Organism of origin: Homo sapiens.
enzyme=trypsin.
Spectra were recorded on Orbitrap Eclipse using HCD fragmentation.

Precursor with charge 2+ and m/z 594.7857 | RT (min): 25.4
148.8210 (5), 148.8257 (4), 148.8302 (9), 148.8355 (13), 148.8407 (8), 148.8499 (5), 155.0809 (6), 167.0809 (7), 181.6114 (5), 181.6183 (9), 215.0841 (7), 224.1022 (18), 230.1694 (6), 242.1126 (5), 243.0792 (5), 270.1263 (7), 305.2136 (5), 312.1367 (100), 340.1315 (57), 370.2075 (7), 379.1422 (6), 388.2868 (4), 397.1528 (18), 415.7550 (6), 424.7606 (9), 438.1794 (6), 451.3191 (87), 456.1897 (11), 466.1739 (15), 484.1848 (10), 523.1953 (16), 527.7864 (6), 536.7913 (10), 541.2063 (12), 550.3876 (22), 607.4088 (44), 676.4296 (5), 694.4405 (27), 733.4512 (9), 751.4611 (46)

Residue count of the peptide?
8 residues.

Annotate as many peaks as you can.
451.3191: y(1) +K(+304.21)
550.3876: y(2) +V
607.4088: y(3) +G
694.4405: y(4) +S
751.4611: y(5) +G
424.7606: y(6)^2 +P
676.4296: y(4)-H2O
733.4512: y(5)-H2O
415.7550: y(6)-H2O^2
243.0792: b(2)-H3PO4
340.1315: b(3)-H3PO4
397.1528: b(4)-H3PO4
484.1848: b(5)-H3PO4
541.2063: b(6)-H3PO4
155.0809: internal PG
224.1022: internal PGS-H2O
242.1126: internal PGS
305.2136: cleaved tag

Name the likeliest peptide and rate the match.
  (+42.01)-MS(+79.97)PGSGVK(+304.21) [very strong, 99%]